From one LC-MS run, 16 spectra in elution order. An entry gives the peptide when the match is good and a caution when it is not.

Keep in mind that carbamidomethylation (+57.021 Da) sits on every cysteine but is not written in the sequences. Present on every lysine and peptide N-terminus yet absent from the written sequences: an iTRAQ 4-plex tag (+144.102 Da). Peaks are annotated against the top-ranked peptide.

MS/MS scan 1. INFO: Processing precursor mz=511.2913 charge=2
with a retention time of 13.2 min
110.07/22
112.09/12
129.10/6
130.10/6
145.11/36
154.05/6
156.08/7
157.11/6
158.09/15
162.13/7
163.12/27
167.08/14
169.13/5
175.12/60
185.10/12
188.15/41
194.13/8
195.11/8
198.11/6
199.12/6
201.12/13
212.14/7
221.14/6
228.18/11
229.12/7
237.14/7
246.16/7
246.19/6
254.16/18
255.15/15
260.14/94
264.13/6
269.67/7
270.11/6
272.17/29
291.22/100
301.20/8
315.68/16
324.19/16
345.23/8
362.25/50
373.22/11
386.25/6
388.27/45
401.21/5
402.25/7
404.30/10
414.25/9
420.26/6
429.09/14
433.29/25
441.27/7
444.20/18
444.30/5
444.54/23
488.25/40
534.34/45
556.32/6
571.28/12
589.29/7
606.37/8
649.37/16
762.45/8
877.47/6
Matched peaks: 145.11 [intact tag]; 260.14 [b1]; 291.22 [y1]; 345.23 [a2]; 362.25 [y2]; 373.22 [b2]; 433.29 [y3]; 488.25 [b3]; 534.34 [y4]; 571.28 [b4-H2O]; 589.29 [b4]; 649.37 [y5]; 762.45 [y6]
Top candidate: DIDTAAK
ID confidence: 95%
Next best: none found
Theoretical neutral mass: 1020.5695 Da; Precursor neutral mass: 1020.568 Da

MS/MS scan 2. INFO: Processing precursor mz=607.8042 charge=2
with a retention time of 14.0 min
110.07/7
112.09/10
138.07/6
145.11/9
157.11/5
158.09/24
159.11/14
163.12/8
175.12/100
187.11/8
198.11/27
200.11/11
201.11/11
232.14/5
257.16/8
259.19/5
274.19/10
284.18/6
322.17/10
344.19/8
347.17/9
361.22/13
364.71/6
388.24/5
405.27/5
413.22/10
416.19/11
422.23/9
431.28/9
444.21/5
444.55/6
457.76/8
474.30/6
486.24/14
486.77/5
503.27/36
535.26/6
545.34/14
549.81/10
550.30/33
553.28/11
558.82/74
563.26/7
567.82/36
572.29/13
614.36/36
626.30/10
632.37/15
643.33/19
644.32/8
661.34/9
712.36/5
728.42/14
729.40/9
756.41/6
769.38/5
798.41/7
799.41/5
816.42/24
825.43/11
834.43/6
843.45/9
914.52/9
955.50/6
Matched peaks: 112.09 [Imm-R-NH3]; 145.11 [intact tag]; 157.11 [y1-H2O]; 158.09 [y1-NH3]; 159.11 [internal-SV-CO]; 175.12 [y1]; 187.11 [internal-SV]; 257.16 [y2-NH3]; 274.19 [y2]; 322.17 [b5-H3PO4 2+]; 344.19 [y3-NH3]; 361.22 [y3]; 388.24 [b2]; 422.23 [b7-H3PO4 2+]; 474.30 [y4]; 486.24 [b3-NH3]; 503.27 [b3]; 545.34 [y5]; 558.82 [parent-H3PO4 2+]; 572.29 [b4-H3PO4]; 614.36 [y6-H3PO4]; 643.33 [b5-H3PO4]; 644.32 [b5-H3PO4 isotope]; 729.40 [y7-H3PO4]; 756.41 [b6-H3PO4]; 816.42 [y8-H3PO4]; 843.45 [b7-H3PO4]
Top candidate: RSDS(+79.97)AISVR
ID confidence: 99%
Next best: none found
Theoretical neutral mass: 1213.5938 Da; Organism: Homo sapiens; Precursor neutral mass: 1213.594 Da

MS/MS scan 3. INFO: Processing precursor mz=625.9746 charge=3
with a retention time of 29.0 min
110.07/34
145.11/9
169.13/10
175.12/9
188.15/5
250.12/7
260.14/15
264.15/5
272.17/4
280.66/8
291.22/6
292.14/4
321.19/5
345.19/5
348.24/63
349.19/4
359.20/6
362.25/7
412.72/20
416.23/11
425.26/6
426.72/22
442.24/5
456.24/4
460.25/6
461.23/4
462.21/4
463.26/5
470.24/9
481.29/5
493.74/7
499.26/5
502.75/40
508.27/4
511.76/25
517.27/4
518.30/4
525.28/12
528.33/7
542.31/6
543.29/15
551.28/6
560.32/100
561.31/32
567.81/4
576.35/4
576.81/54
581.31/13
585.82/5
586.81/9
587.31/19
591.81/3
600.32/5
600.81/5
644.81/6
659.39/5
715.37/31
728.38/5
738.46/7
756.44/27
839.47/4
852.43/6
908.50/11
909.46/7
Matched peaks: 110.07 [Imm-H]; 145.11 [intact tag]; 260.14 [b1]; 280.66 [y4 2+]; 291.22 [y1]; 292.14 [internal-PGH]; 321.19 [y5-H2O 2+]; 348.24 [y2]; 359.20 [b2]; 426.72 [b7 2+]; 442.24 [b3-H2O]; 460.25 [b3]; 461.23 [b8-H2O 2+]; 463.26 [y3]; 470.24 [b8 2+]; 511.76 [b9-H3PO4 2+]; 542.31 [y4-H2O]; 543.29 [b4-H2O]; 560.32 [y4]; 561.31 [y4 isotope]; 659.39 [y5]; 715.37 [b6]; 756.44 [y6]; 839.47 [y7-H3PO4]; 852.43 [b7]
Top candidate: DVTTPGHST(+79.97)PVPDGK
ID confidence: 90%
Next best: DVTTPGHS(+79.97)TPVPDGK (5%)
Too few site-determining ions to place the modification firmly.
Theoretical neutral mass: 1874.9019 Da; Organism: Homo sapiens; Precursor neutral mass: 1874.902 Da

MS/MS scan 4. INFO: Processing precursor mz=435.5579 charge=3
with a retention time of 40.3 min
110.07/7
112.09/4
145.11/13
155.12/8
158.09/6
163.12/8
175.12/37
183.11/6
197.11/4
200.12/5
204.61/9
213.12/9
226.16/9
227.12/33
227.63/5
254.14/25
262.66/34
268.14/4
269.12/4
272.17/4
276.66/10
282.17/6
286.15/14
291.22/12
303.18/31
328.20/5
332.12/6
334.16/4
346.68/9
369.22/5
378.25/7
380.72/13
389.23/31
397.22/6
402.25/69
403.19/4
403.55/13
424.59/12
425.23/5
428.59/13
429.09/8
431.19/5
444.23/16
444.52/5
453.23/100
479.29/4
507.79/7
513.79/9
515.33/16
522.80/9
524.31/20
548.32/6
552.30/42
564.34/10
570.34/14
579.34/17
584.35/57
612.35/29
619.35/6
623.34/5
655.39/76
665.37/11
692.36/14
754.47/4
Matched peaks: 110.07 [Imm-H]; 112.09 [Imm-R-NH3]; 145.11 [intact tag]; 158.09 [y1-NH3]; 175.12 [y1]; 227.12 [b3 2+]; 227.63 [b3 2+ isotope]; 268.14 [b4-NH3 2+]; 276.66 [b4 2+]; 282.17 [b1]; 286.15 [y2-NH3]; 303.18 [y2]; 328.20 [y6-H3PO4 2+]; 346.68 [b6-H3PO4 2+]; 402.25 [y3]; 453.23 [b3]; 515.33 [y4]; 524.31 [a4]; 552.30 [b4]; 584.35 [y5-H3PO4]; 623.34 [b5]; 655.39 [y6-H3PO4]; 692.36 [b6-H3PO4]
Top candidate: HGNVAS(+79.97)LVQR
ID confidence: 95%
Next best: none found
Theoretical neutral mass: 1303.6520 Da; Organism: Homo sapiens; Precursor neutral mass: 1303.652 Da

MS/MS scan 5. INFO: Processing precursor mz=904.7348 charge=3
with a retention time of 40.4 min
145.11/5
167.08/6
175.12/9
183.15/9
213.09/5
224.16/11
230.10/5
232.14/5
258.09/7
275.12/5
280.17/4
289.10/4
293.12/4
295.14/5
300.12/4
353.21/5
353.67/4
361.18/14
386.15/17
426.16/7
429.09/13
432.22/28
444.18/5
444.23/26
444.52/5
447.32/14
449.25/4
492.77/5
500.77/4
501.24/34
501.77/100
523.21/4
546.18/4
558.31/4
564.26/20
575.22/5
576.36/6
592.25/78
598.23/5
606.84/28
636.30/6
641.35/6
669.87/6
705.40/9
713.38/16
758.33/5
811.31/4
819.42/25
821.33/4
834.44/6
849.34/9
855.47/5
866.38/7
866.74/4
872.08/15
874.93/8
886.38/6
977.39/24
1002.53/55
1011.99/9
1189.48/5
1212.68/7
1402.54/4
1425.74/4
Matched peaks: 145.11 [intact tag]; 175.12 [y1]; 213.09 [internal-PD]; 224.16 [y2 2+]; 230.10 [internal-CP-CO]; 232.14 [b1]; 258.09 [internal-CP]; 289.10 [internal-CQ]; 300.12 [internal-PDS]; 353.21 [y4 2+]; 361.18 [b2]; 386.15 [internal-PCQ]; 432.22 [b3]; 444.23 [y6-H2O 2+]; 447.32 [y2]; 492.77 [y7-H2O 2+]; 501.77 [y7 2+]; 546.18 [internal-CPCQ]; 558.31 [y8 2+]; 564.26 [a4]; 576.36 [y3]; 592.25 [b4]; 598.23 [internal-PCQPD]; 606.84 [y9 2+]; 641.35 [y10-H3PO4 2+]; 669.87 [y11-H3PO4 2+]; 705.40 [y4]; 713.38 [y12-H3PO4 2+]; 819.42 [y14-H3PO4 2+]; 834.44 [y5]; 849.34 [b6]; 872.08 [parent-H3PO4 3+]; 977.39 [b7]; 1002.53 [y7]; 1011.99 [y17-H3PO4 2+]; 1189.48 [b9]; 1212.68 [y9]; 1402.54 [b12-H3PO4]; 1425.74 [y12-H3PO4]
Top candidate: SEACPCQPDSGS(+79.97)PLPAEEEKR
ID confidence: 98%
Next best: none found
Theoretical neutral mass: 2711.1812 Da; Organism: Homo sapiens; Precursor neutral mass: 2711.183 Da

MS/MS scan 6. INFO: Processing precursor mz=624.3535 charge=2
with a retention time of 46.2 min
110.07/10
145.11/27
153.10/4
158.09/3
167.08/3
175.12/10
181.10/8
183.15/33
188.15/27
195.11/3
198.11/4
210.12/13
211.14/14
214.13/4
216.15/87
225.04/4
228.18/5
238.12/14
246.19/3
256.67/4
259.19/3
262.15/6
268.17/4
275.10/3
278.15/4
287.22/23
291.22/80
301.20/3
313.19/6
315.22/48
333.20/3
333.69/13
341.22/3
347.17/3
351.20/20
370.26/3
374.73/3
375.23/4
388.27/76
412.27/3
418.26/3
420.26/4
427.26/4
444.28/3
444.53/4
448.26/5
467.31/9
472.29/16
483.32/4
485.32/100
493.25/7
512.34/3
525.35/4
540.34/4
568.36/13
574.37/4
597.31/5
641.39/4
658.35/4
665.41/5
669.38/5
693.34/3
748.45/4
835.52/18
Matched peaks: 145.11 [intact tag]; 183.15 [internal-PI-CO]; 188.15 [a1]; 195.11 [internal-PP]; 211.14 [internal-PI]; 216.15 [b1]; 268.17 [internal-PIG]; 287.22 [a2]; 291.22 [y1]; 313.19 [y5-H3PO4 2+]; 315.22 [b2]; 370.26 [y2-H2O]; 388.27 [y2]; 412.27 [b3]; 418.26 [y7-H3PO4 2+]; 467.31 [y3-H2O]; 485.32 [y3]; 525.35 [b4]; 568.36 [y4-H3PO4]; 665.41 [b6-H3PO4]; 835.52 [y7-H3PO4]
Top candidate: AVPIGT(+79.97)PPK
ID confidence: 99%
Next best: none found
Theoretical neutral mass: 1246.6930 Da; Organism: Homo sapiens; Precursor neutral mass: 1246.692 Da

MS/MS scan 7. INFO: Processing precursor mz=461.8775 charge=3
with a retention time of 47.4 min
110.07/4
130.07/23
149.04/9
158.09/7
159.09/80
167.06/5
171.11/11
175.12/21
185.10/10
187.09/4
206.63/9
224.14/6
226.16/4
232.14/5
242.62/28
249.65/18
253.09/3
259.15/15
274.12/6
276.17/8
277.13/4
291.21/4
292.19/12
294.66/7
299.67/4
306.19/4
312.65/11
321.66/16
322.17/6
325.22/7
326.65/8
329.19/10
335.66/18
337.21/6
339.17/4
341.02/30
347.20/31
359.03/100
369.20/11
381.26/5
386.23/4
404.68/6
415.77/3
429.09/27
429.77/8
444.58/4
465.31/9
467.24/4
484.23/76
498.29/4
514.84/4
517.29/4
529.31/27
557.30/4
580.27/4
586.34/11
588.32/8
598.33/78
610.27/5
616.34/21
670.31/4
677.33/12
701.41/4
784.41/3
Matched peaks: 110.07 [Imm-H]; 158.09 [y1-NH3]; 159.09 [Imm-W]; 175.12 [y1]; 185.10 [b2 2+]; 232.14 [b1]; 242.62 [b3 2+]; 253.09 [internal-HD]; 274.12 [internal-WS]; 276.17 [y2]; 326.65 [b4-H2O 2+]; 329.19 [y3-H2O]; 335.66 [b4 2+]; 347.20 [y3]; 369.20 [b2]; 484.23 [b3]; 529.31 [y5-H3PO4]; 616.34 [y6-H3PO4]; 670.31 [b4]
Top candidate: SHDWSS(+79.97)LATR
ID confidence: 90%
Next best: SHDWS(+79.97)SLATR (5%)
Too few site-determining ions to place the modification firmly.
Theoretical neutral mass: 1382.6102 Da; Organism: Homo sapiens; Precursor neutral mass: 1382.611 Da

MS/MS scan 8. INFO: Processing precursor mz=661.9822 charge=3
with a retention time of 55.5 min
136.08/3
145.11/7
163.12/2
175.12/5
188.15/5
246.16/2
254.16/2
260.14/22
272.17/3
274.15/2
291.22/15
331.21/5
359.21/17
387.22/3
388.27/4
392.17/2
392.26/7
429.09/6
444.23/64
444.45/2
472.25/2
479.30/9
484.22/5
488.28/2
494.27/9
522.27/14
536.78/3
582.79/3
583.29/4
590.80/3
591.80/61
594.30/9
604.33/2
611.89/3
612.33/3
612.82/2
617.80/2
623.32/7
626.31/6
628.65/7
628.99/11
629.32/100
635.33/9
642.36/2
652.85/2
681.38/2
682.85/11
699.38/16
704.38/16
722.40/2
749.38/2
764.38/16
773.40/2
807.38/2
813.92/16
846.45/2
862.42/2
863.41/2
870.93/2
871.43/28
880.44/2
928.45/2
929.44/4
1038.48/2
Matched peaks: 136.08 [Imm-Y]; 145.11 [intact tag]; 254.16 [internal-PR]; 260.14 [b1]; 291.22 [y1]; 331.21 [a2]; 359.21 [b2]; 392.26 [y2]; 479.30 [y3]; 484.22 [internal-PRDD]; 494.27 [a3]; 522.27 [b3]; 536.78 [b8-H3PO4 2+]; 582.79 [y9-H2O 2+]; 583.29 [y9-NH3 2+]; 591.80 [y9 2+]; 594.30 [b9-H3PO4 2+]; 626.31 [y10-H3PO4 2+]; 629.32 [parent-H3PO4 3+]; 642.36 [y4]; 681.38 [y5-H2O]; 682.85 [y11-H3PO4 2+]; 699.38 [y5]; 704.38 [b5-H3PO4]; 764.38 [y12-H3PO4 2+]; 813.92 [y13-H3PO4 2+]; 929.44 [y7]; 1038.48 [b7-NH3]
Top candidate: DVYLS(+79.97)PRDDGYSTK
ID confidence: 99%
Next best: none found
Theoretical neutral mass: 1982.9230 Da; Precursor neutral mass: 1982.925 Da

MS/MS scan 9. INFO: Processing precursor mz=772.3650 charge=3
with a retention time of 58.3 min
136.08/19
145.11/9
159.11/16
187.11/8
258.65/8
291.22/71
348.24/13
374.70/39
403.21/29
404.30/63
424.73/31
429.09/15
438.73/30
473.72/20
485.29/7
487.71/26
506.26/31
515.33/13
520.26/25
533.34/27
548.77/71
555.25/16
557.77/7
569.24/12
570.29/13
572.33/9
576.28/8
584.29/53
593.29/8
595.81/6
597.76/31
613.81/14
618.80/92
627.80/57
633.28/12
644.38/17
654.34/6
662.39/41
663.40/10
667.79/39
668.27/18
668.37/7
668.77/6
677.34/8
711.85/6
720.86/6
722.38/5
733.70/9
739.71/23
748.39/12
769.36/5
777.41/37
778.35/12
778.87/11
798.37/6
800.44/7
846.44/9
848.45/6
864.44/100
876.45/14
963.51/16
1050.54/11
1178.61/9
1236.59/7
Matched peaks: 136.08 [Imm-Y]; 145.11 [intact tag]; 159.11 [internal-SV-CO]; 187.11 [internal-SV]; 258.65 [b3 2+]; 291.22 [y1]; 374.70 [b5-H3PO4 2+]; 403.21 [b6-H3PO4 2+]; 404.30 [y2]; 438.73 [b7-H3PO4 2+]; 487.71 [b7 2+]; 515.33 [y3-H2O]; 520.26 [b8-H3PO4 2+]; 533.34 [y3]; 548.77 [b9-H3PO4 2+]; 569.24 [b8 2+]; 584.29 [b10-H3PO4 2+]; 597.76 [b9 2+]; 627.80 [b11-H3PO4 2+]; 633.28 [b10 2+]; 644.38 [y4-H2O]; 662.39 [y4]; 667.79 [b11-H2O 2+]; 668.27 [b11-NH3 2+]; 668.77 [b11-NH3 2+ isotope]; 677.34 [b12-H3PO4 2+]; 720.86 [b13-H3PO4 2+]; 739.71 [parent-H3PO4 3+]; 748.39 [b5-H3PO4]; 777.41 [y5]; 846.44 [y6-H2O]; 864.44 [y6]; 876.45 [b7-H3PO4]; 963.51 [y7]; 1050.54 [y8]; 1178.61 [y10]
Top candidate: SQRYS(+79.97)GAYGASVSDEELK
ID confidence: 85%
Next best: S(+79.97)QRYSGAYGASVSDEELK (10%)
Too few site-determining ions to place the modification firmly.
Theoretical neutral mass: 2314.0722 Da; Organism: Homo sapiens; Precursor neutral mass: 2314.073 Da

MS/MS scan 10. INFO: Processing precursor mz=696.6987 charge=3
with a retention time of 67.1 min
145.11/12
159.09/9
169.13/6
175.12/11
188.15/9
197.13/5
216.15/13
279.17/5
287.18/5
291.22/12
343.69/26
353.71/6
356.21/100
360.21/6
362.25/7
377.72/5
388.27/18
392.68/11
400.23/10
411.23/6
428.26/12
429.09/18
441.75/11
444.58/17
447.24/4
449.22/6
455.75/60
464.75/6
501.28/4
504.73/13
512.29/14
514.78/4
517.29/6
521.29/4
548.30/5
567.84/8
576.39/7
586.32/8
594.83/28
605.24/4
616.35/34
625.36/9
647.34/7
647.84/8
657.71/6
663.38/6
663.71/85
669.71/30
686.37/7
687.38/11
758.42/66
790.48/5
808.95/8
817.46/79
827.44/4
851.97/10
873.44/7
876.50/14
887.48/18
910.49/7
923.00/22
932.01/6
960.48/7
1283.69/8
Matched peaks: nothing assigned
Top candidate: not identified
Precursor neutral mass: 2087.074 Da

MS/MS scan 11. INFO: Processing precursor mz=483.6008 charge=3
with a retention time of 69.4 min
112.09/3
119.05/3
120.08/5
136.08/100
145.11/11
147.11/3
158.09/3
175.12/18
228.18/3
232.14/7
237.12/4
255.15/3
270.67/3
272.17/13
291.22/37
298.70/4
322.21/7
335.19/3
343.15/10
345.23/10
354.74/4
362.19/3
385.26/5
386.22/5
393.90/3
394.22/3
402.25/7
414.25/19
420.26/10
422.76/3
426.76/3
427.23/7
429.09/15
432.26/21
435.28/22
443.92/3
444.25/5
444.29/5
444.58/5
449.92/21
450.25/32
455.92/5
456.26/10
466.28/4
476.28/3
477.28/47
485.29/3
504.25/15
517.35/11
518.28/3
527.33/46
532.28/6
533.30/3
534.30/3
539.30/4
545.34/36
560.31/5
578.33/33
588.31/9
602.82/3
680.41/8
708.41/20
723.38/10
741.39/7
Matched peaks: 136.08 [Imm-Y]; 145.11 [intact tag]; 232.14 [b1]; 291.22 [y1]; 345.23 [b2]; 362.19 [y5-H2O 2+]; 402.25 [y2-H2O]; 414.25 [b3-H2O]; 420.26 [y2]; 432.26 [b3]; 477.28 [y3]; 517.35 [a4]; 527.33 [b4-H2O]; 545.34 [b4]; 560.31 [y4-H2O]; 578.33 [y4]; 680.41 [a5]; 708.41 [b5]; 723.38 [y5-H2O]; 741.39 [y5]
Top candidate: SISLYYTGEK
ID confidence: 99%
Next best: none found
Theoretical neutral mass: 1447.7802 Da; Organism: Homo sapiens; Precursor neutral mass: 1447.781 Da

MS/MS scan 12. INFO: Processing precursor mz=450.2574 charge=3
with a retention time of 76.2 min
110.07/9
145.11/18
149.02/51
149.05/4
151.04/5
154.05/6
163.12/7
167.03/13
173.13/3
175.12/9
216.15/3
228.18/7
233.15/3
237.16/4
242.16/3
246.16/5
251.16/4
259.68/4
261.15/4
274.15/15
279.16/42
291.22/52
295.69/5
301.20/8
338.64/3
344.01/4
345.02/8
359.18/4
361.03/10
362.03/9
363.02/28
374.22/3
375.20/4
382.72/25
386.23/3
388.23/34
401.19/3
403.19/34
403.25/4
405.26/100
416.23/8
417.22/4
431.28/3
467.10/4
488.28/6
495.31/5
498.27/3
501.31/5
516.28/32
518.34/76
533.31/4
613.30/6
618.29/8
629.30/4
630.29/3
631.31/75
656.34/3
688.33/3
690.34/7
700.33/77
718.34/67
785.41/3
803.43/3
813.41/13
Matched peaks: 145.11 [intact tag]; 246.16 [a1]; 251.16 [y3-NH3 2+]; 259.68 [y3 2+]; 274.15 [b1]; 291.22 [y1]; 388.23 [y2-NH3]; 403.19 [b2]; 405.26 [y2]; 488.28 [a3]; 501.31 [y3-NH3]; 516.28 [b3]; 518.34 [y3]; 613.30 [b4-H2O]; 631.31 [b4]; 690.34 [a5]; 700.33 [b5-H2O]; 718.34 [b5]; 813.41 [b6-H2O]
Top candidate: EEIDSILNK
ID confidence: 98%
Next best: none found
Theoretical neutral mass: 1347.7489 Da; Organism: Homo sapiens; Precursor neutral mass: 1347.750 Da

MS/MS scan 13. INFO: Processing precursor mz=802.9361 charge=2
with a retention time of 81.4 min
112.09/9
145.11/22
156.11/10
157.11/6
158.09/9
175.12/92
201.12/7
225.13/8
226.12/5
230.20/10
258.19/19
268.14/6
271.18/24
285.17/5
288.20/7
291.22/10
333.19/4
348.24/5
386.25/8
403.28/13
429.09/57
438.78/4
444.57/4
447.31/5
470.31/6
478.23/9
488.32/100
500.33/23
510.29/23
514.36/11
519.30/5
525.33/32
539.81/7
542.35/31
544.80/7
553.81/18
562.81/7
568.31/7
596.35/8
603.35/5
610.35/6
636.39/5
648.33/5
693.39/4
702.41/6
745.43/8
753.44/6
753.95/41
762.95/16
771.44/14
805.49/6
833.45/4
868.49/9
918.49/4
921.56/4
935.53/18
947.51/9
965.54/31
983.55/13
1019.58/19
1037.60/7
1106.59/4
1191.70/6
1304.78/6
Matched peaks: 112.09 [Imm-R-NH3]; 145.11 [intact tag]; 157.11 [y1-H2O]; 158.09 [y1-NH3]; 175.12 [y1]; 201.12 [internal-SI]; 230.20 [a1]; 258.19 [b1]; 271.18 [y2-NH3]; 285.17 [internal-QR]; 288.20 [y2]; 386.25 [b2]; 470.31 [y4-H2O]; 488.32 [y4]; 510.29 [b8-H3PO4 2+]; 514.36 [a3]; 525.33 [b3-NH3]; 542.35 [b3]; 553.81 [b9-H3PO4 2+]; 603.35 [y5]; 610.35 [b10-H3PO4 2+]; 702.41 [y6]; 753.95 [parent-H3PO4 2+]; 771.44 [y7-H3PO4]; 868.49 [y8-H3PO4]; 965.54 [y9-H3PO4]; 1019.58 [b8-H3PO4]
Top candidate: LQRPPS(+79.97)VDSIIR
ID confidence: 99%
Next best: none found
Theoretical neutral mass: 1603.8569 Da; Organism: Homo sapiens; Precursor neutral mass: 1603.858 Da

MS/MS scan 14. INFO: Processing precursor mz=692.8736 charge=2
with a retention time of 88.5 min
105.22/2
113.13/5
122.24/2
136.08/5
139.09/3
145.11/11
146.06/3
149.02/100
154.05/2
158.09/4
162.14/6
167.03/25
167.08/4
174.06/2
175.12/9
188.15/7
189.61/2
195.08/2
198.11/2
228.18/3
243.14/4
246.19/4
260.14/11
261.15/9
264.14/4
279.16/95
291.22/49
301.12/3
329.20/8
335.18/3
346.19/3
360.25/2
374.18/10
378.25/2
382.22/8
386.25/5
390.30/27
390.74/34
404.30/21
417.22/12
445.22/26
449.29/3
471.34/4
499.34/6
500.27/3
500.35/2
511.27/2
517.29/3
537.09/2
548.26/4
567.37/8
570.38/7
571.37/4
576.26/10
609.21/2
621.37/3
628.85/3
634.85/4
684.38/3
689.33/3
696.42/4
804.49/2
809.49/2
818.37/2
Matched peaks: 136.08 [Imm-Y]; 145.11 [intact tag]; 260.14 [b1]; 291.22 [y1]; 346.19 [a2]; 374.18 [b2]; 404.30 [y2]; 417.22 [a3]; 445.22 [b3]; 548.26 [a4]; 567.37 [y3]; 576.26 [b4]; 696.42 [y4]; 809.49 [y5]
Top candidate: DNAMLEYLK
ID confidence: 98%
Next best: none found
Theoretical neutral mass: 1383.7312 Da; Organism: Homo sapiens; Precursor neutral mass: 1383.733 Da

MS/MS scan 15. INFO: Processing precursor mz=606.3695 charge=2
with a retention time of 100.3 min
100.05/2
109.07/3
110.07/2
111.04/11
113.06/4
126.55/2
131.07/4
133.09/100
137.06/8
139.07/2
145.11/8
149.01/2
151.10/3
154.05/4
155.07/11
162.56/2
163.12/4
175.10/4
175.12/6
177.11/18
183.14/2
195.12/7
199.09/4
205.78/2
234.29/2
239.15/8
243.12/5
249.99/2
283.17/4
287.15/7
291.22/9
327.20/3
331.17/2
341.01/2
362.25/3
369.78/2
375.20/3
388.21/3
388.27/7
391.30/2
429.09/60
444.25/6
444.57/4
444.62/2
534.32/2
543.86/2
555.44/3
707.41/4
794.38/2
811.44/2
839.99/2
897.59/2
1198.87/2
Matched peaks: nothing assigned
Top candidate: none found
Precursor neutral mass: 1210.724 Da

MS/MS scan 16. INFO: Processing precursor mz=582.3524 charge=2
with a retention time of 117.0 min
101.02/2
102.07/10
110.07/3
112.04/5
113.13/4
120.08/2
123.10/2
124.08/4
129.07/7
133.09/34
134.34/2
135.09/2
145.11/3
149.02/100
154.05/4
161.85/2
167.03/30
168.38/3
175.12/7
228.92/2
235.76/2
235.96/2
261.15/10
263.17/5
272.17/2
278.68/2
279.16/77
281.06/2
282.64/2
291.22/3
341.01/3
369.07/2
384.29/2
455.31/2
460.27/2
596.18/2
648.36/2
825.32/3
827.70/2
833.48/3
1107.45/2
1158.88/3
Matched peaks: nothing assigned
Top candidate: unidentified
Precursor neutral mass: 1162.690 Da

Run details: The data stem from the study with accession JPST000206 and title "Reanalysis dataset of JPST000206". The sample originates from Homo sapiens. Quantitative phosphoproteomics comparing a metastatic clone of the colorectal cancer cell line HCT116 with its non-metastatic parent clone. Recorded for this sample: strain: HCT116; material: cells; extract: IMAC phosphopeptide enrichment; itraq mix: metastatic clone (116, 117) and non-metastatic parent clone (114, 115). Proteins were digested with trypsin. Measured on LTQ Orbitrap Velos.